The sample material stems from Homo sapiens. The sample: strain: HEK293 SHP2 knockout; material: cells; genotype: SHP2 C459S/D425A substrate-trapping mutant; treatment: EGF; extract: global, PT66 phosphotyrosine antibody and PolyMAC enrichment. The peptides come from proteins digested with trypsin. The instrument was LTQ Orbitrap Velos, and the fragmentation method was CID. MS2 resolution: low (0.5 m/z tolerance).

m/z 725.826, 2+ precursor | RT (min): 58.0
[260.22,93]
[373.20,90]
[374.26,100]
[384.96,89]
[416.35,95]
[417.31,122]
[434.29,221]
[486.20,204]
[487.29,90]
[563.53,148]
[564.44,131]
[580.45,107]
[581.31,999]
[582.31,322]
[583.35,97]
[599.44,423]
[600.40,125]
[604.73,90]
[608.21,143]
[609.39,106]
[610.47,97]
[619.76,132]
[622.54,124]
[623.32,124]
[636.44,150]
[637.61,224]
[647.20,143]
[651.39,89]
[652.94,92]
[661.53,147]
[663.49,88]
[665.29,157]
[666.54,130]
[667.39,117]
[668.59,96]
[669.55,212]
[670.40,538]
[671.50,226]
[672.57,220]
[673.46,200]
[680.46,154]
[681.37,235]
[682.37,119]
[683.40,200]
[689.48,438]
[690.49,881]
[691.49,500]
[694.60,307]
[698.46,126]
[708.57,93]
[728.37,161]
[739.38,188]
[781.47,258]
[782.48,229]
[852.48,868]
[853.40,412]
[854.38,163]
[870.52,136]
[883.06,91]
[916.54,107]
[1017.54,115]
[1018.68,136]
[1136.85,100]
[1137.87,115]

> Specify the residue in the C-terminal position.
K, lysine.

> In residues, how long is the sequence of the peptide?
12 amino acid residues.

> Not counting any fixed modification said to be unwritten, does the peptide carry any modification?
Yes, the following: acetylation on the N-terminus and phosphorylation on Y3.

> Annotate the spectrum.
417.31 [y4-NH3+]; 434.29 [y4+]; 486.20 [b3+]; 487.29 [b3+ isotope]; 581.31 [y5+]; 582.31 [y5+ isotope]; 599.44 [b4+]; 600.40 [b4+ isotope]; 669.55 [y11++]; 670.40 [b5+]; 671.50 [b5+ isotope]; 694.60 [y6+]; 739.38 [b6-H2O+]; 781.47 [y7+]; 852.48 [y8+]; 853.40 [y8+ isotope]; 870.52 [b7+]; 1017.54 [b8+]

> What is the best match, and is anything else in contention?
(ac)-AEY(ph)LASIFGTEK
Est. probability: 99%

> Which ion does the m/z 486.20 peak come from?
Peak at m/z 486.20, assigned b3+: the first 3 residues (AEY), charge 1+.

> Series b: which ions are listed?
b3, b4, b5, b7 and b8.

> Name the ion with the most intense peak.
The peak at m/z 581.31 comes from y5+, that is, the last 5 residues (FGTEK), charge 1+.